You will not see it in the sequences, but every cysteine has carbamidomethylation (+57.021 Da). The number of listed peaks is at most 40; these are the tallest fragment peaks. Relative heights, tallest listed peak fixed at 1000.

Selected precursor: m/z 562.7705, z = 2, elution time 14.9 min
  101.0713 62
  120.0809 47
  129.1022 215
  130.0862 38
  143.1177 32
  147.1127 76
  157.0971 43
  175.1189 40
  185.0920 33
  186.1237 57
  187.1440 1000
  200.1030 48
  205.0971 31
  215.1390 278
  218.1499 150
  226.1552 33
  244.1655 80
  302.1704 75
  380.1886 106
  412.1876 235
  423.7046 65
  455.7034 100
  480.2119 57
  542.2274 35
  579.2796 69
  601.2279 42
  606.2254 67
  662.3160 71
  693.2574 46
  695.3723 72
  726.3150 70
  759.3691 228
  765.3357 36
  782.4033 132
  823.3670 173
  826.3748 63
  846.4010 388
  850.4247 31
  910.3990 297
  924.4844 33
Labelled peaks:
129.1022,y1-18
130.0862,y1-17
147.1127,y1
157.0971,int. SP-28
185.0920,int. SP
187.1440,a2
215.1390,b2
218.1499,y2
302.1704,b3
380.1886,y7-64^2+
412.1876,y7^2+
423.7046,y8-64^2+
455.7034,y8^2+
480.2119,y4
579.2796,y5
606.2254,int. PM(ox)VM(ox)D
662.3160,y6-64
726.3150,y6
759.3691,y7-64
823.3670,y7
846.4010,y8-64
910.3990,y8
Candidates, best first:
  TISPM(ox)VM(ox)DAK, probability 99%
Mods: oxidation on M5 and oxidation on M7 | Chemical formula: C46H81N11O17S2 | Theoretical neutral mass: 1123.5253 Da | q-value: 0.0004 | Protein match: Vinculin (VCL, P18206) | Location: 793-802 | Species: Homo sapiens | Neutral mass: 1123.526 Da | Residues whose order the peaks leave open: T1-I2, M7-D8

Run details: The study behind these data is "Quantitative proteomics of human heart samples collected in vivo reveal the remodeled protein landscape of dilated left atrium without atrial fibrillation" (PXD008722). The sample was taken from Homo sapiens. The protein sample was treated with trypsin for digestion. The mass spectrometer used was Q Exactive, with HCD as the fragmentation method.